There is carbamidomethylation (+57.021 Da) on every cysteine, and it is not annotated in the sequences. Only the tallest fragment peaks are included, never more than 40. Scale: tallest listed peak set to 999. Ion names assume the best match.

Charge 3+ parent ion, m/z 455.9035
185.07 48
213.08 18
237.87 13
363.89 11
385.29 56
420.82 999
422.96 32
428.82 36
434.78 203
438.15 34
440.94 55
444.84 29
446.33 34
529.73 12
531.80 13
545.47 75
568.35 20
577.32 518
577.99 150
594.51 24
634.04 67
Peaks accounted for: y10++ 577.32, y10+++ 385.29, y11++ +I 634.04, y11+++ 422.96, a2 185.07
Likeliest peptide: VISM[Oxidation]EKGGNMKR
Assignment confidence: about even, 55%
Other candidates: VISMEKGGNM[Oxidation]KR, less likely, 35%
Precursor neutral mass: 1364.689 Da

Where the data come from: The protease here was trypsin. Fragment m/z values are accurate only to about 0.5.